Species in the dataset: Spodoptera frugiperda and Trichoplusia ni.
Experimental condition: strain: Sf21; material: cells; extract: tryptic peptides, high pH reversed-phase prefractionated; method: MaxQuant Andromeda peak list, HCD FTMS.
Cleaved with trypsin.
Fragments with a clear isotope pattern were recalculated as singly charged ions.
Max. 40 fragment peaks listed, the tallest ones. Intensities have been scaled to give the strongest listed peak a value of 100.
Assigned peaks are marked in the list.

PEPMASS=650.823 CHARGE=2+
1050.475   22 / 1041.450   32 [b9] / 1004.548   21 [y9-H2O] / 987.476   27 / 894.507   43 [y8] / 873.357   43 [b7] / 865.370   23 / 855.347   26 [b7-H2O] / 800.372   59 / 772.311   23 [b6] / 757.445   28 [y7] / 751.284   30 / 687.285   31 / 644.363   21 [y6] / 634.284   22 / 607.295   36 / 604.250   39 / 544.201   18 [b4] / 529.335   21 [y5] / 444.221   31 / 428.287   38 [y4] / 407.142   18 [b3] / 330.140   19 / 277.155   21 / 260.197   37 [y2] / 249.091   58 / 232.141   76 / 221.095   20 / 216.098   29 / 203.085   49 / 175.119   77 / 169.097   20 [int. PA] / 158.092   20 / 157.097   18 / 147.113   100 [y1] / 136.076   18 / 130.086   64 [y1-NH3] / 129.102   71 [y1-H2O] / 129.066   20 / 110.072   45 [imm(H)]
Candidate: MM[Oxidation]QHLDTPAIK - 0.60; alternatively M[Oxidation]MQHLDTPAIK - 0.40
From protein: ER membrane protein complex subunit 8/9 homolog (LOC118272549, A0A2H1VL28)
Residues: 127-137